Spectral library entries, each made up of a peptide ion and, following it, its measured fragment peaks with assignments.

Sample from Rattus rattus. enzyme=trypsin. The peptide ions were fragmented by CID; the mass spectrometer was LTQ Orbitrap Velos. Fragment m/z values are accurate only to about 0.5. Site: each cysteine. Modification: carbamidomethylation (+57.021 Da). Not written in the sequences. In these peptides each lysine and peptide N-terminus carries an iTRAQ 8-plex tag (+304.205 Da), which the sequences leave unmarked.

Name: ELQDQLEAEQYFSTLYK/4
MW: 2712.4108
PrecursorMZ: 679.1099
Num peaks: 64
307.79 5
330.47 4
395.83 3
434.30 14 b1
451.37 33 y1
452.33 5 y1 isotope
459.79 8
485.17 3
516.41 34 b6^2
546.34 4
547.33 11 b2
548.34 3 b2 isotope
564.46 4
572.35 3
580.97 19 b7^2
600.42 3
613.42 6 y7^2
614.41 100 y2
615.40 23 y2 isotope
616.48 10
651.08 4
695.25 9
700.95 4
727.54 7 y3
742.18 7
744.95 3 b10^2
755.16 4
759.63 4
777.73 8
790.51 4 b4
799.61 4
808.63 3
817.69 3
824.65 3
826.68 20 b11^2
827.50 3
828.55 3
833.35 6
842.19 29 y11^2
843.02 4
865.18 12
879.60 4
880.68 4
898.72 10 y12^2
899.84 9
900.63 11
915.66 4 y5
918.51 20 b5
919.53 7 b5 isotope
922.51 4
929.85 4
934.77 4
944.75 3
976.27 9
977.14 3
985.22 8
1020.22 4 y14^2
1031.64 5 b6
1032.63 4
1041.82 12 b15-H2O^2
1042.54 5
1051.49 4
1069.55 3
1160.65 4 b7
Reliability: very strong

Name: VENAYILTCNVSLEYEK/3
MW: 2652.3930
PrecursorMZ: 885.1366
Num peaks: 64
451.38 16 y1
548.40 3
549.46 5
554.47 5
562.33 7 y2-H2O
564.39 11
580.35 14 y2
581.50 3 y2 isotope
595.93 5 b8-H2O^2
604.78 6
605.42 3
665.47 4
718.47 13 b4
719.80 6
720.61 6
736.50 4
742.60 4
743.52 42 y3
744.46 10 y3 isotope
791.75 100 b11^2
792.58 15
817.37 6
826.33 7
835.26 9 b12^2
836.30 3
853.50 5 a5
854.55 17 y4-H2O
855.56 7
929.31 8
956.65 7
959.26 5
985.61 12 y5
986.68 10
992.74 8
993.86 3
994.63 32 b6
995.63 13 b6 isotope
996.76 5
997.80 4
1054.65 4 y6-H2O
1072.58 39 y6
1073.60 21 y6 isotope
1074.57 5
1079.79 8
1097.62 4
1102.69 4
1107.64 25 b7
1108.69 14 b7 isotope
1136.38 11
1137.30 4
1175.38 20
1176.16 11
1192.96 23
1193.73 5
1208.71 10 b8
1209.71 8 b8 isotope
1217.36 7
1218.32 13
1219.08 5
1221.46 14
1222.30 6
1272.72 3
1581.78 4 b11
1582.85 5 b11 isotope
Reliability: very strong

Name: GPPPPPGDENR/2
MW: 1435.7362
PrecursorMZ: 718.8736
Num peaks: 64
272.21 4 y2-NH3
289.23 13 y2
305.33 2
344.35 3 y6^2
361.36 6
362.32 69 b1
363.31 6 b1 isotope
373.35 3
392.75 5 y7^2
400.29 4 y3-H2O
401.26 3
418.27 21 y3
419.26 4 y3 isotope
441.40 9 b2-H2O or y8^2
459.33 5 b2
464.34 2
489.88 9 y9^2
528.33 6 a3
538.45 13 b3-H2O or y10^2
590.33 4 y5
625.37 6 a4
658.40 4
664.63 3
669.61 3
678.58 3
687.20 19 y6
688.37 7 y6 isotope
689.40 3
691.52 2
784.40 15 y7
785.41 5 y7 isotope
787.45 3
864.42 3 y8-NH3
881.48 30 y8
882.46 12 y8 isotope
960.54 3 y9-H2O
978.51 30 y9
979.53 12 y9 isotope
1019.63 20 b8
1020.61 8 b8 isotope
1057.57 4 y10-H2O
1058.67 5
1075.56 88 y10
1076.56 40 y10 isotope
1077.48 4
1114.57 5
1115.55 6
1116.45 2
1132.57 100
1133.57 49
1134.56 4
1148.61 10 b9
1149.62 4 b9 isotope
1214.61 2
1215.60 2
1216.57 7
1217.56 4
1218.57 12
1219.56 6
1274.62 3
1290.70 4
1293.67 2
1294.61 3
1295.72 2
Reliability: very strong

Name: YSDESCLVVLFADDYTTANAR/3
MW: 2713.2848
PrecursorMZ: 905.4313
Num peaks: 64
277.25 25
319.11 35
360.25 69 y3
373.26 13
431.39 24 y4
449.28 13
451.51 13
468.42 37 b1
532.50 35 y5
554.74 17
563.40 16
597.45 23
633.53 32 y6
647.59 12
670.52 14 b3
681.39 32
695.71 14
707.77 12
715.50 16
762.55 17
771.45 15
787.18 13
796.65 27 y7
797.64 15 y7 isotope
810.21 12
832.60 12
861.50 15
870.76 14
946.51 14
959.75 18
960.61 26
991.55 36
1009.70 16 y9-NH3
1026.57 48 y9
1027.73 31 y9 isotope
1046.66 47 b6
1047.68 15 b6 isotope
1057.63 16
1079.70 20 y10-H2O
1080.72 64 y19^2
1097.66 61 y10
1098.56 49 y10 isotope
1124.83 19
1159.84 18 b7
1160.78 26
1203.75 13
1227.81 13
1228.86 15
1229.95 17
1244.78 47 y11
1245.68 14 y11 isotope
1249.80 21
1250.60 19
1258.71 58 b8
1260.79 46
1270.99 17 b20^2
1271.77 16
1357.92 100 y12 or b9
1358.90 46
1359.89 21
1430.66 19
1470.96 27 b10
1471.96 13 b10 isotope
1619.10 14
Reliability: very strong

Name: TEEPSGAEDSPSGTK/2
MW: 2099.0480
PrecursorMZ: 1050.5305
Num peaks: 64
451.37 13 y1
535.32 21 b2
636.56 18 a3
646.32 12 b3-H2O
664.40 73 b3
665.48 23 b3 isotope
704.54 13
747.39 19
793.61 24 y5
845.65 38
877.73 13
880.59 100 y6
881.60 39 y6 isotope
905.55 18 b6
911.42 14
919.94 12
932.35 13
941.41 24
946.68 17
950.55 13
964.61 12
965.73 14
976.54 17 b7
977.18 12
986.67 22
987.61 48
989.72 23
990.57 15
997.86 25
1001.57 16
1006.95 13
1007.76 12
1011.68 17
1014.56 24
1015.71 19
1019.96 58
1020.75 67
1021.62 14
1081.64 12
1105.75 19 b8
1106.73 14 b8 isotope
1195.75 12 y9
1202.24 12
1220.54 91 b9
1221.57 43 b9 isotope
1253.76 14
1307.70 17 b10
1308.67 12 b10 isotope
1396.68 12
1436.67 85 y12
1437.70 40 y12 isotope
1438.75 13
1548.72 12 b13
1752.98 16
1778.91 44
1779.91 25
1795.93 57
1796.88 45
1797.80 23
1839.06 13
1864.94 14
1865.95 13
1879.89 15
1883.27 18
Reliability: very strong

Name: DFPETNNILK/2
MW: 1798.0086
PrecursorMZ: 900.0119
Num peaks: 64
419.34 8
420.31 100 b1
421.34 10 b1 isotope
451.37 40 y1
527.92 6
539.31 22 a2
564.42 17 y2
567.33 46 b2
568.27 6 b2 isotope
618.44 5
635.76 7
636.41 8 a3
664.58 5 b3
677.64 5 y3
791.76 6 y4
792.73 6
793.70 75
794.51 14
836.43 7
850.26 52
851.16 11
856.18 6
867.64 5
871.82 5
1006.71 15 y6
1007.73 6 y6 isotope
1008.59 7 b6
1075.64 6
1122.60 17 b7
1123.59 10 b7 isotope
1215.70 6 y8-NH3
1232.78 77 y8
1233.76 35 y8 isotope
1235.64 27 b8
1236.60 14 b8 isotope
1330.79 6 b9-H2O
1331.68 6
1348.71 40 b9
1349.78 24 b9 isotope
1362.81 6 y9-NH3
1365.76 11
1366.75 9
1378.82 5
1379.82 59 y9
1380.82 35 y9 isotope
1476.83 8
1477.81 10
1478.78 5
1493.98 7
1494.83 73
1495.81 49
1576.84 6
1578.79 11
1579.79 12
1580.79 25
1581.81 18
1636.80 5
1650.90 5
1652.88 5
1653.92 6
1654.91 6
1655.97 6
1656.85 8
1657.92 6
Reliability: very strong